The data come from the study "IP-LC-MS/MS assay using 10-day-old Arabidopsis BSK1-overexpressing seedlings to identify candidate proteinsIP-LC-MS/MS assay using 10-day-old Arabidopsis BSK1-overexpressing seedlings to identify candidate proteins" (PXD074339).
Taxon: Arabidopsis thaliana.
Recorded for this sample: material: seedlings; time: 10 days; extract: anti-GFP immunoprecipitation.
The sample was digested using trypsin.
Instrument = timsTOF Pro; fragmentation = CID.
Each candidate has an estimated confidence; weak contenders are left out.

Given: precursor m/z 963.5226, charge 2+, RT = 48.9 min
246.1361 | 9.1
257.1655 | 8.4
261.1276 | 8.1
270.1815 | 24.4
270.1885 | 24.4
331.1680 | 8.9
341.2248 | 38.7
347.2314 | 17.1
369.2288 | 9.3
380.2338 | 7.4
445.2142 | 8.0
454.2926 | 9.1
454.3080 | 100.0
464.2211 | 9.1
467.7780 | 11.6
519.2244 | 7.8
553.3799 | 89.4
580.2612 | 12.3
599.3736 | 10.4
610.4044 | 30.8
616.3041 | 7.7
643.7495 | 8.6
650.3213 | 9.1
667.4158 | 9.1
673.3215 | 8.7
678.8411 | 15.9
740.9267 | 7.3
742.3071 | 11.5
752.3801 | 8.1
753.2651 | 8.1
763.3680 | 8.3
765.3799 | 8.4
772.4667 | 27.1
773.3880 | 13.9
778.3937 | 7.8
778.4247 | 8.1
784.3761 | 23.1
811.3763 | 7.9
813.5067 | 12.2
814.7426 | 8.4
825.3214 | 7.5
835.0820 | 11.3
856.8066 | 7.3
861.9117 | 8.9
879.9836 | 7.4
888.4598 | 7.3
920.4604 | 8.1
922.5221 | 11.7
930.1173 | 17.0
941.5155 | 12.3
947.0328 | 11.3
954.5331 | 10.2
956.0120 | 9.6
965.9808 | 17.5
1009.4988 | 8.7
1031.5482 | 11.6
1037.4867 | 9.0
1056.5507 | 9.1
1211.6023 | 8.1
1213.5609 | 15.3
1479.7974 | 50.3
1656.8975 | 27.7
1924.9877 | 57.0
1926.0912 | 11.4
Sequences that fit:
#1 [Carbamidomethyl]-IVALVGGPC[Carbamidomethyl]TEGPGTIISK (confidence 0.75)
Precursor neutral mass: 1925.031 Da
Annotation: b4 (454.31), b5 (553.38), b3 (341.22), b6 (610.40), y17 (1656.90), y8 (772.47), b2 (270.18), y3 (347.23), y14-NH3²⁺ (678.84), parent-H2O²⁺ (954.53), y13-NH3²⁺ (650.32), b7 (667.42), b12 (1211.60)